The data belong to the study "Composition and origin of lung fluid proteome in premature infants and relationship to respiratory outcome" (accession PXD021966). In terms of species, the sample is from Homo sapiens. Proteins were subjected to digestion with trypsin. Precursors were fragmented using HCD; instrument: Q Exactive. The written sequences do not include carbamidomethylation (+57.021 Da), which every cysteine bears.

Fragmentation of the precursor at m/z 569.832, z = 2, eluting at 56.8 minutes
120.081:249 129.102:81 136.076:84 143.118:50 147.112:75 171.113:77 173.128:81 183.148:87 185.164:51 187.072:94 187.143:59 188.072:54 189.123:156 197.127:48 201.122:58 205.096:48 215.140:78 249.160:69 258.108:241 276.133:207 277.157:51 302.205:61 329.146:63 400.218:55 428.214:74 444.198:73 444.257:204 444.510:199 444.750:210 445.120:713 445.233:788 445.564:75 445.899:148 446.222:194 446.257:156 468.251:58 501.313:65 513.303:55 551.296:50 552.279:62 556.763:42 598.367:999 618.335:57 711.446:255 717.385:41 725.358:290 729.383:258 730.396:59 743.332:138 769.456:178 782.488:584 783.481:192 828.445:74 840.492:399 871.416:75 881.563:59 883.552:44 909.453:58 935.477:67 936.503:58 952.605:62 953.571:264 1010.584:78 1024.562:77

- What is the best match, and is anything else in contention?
  1. GEAVALPVAVGR (confident, 99%)

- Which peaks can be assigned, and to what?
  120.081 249 unknown
129.102 81 unknown
136.076 84 unknown
143.118 50 unknown
147.112 75 unknown
171.113 77 unknown
173.128 81 unknown
183.148 87 unknown
185.164 51 unknown
187.072 94 b2
187.143 59 unknown
188.072 54 unknown
189.123 156 unknown
197.127 48 unknown
201.122 58 unknown
205.096 48 unknown
215.140 78 unknown
249.160 69 unknown
258.108 241 b3
276.133 207 unknown
277.157 51 unknown
302.205 61 unknown
329.146 63 unknown
400.218 55 a5
428.214 74 b5
444.198 73 unknown
444.257 204 unknown
444.510 199 unknown
444.750 210 unknown
445.120 713 unknown
445.233 788 unknown
445.564 75 unknown
445.899 148 unknown
446.222 194 unknown
446.257 156 unknown
468.251 58 unknown
501.313 65 y5
513.303 55 unknown
551.296 50 unknown
552.279 62 unknown
556.763 42 unknown
598.367 999 y6
618.335 57 unknown
711.446 255 y7
717.385 41 unknown
725.358 290 unknown
729.383 258 unknown
730.396 59 unknown
743.332 138 unknown
769.456 178 unknown
782.488 584 y8
783.481 192 unknown
828.445 74 unknown
840.492 399 unknown
871.416 75 unknown
881.563 59 y9
883.552 44 unknown
909.453 58 unknown
935.477 67 unknown
936.503 58 unknown
952.605 62 unknown
953.571 264 unknown
1010.584 78 unknown
1024.562 77 unknown

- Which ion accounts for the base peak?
  The signal at m/z 598.367 is annotated y6: the last 6 residues (PVAVGR), charge 1+.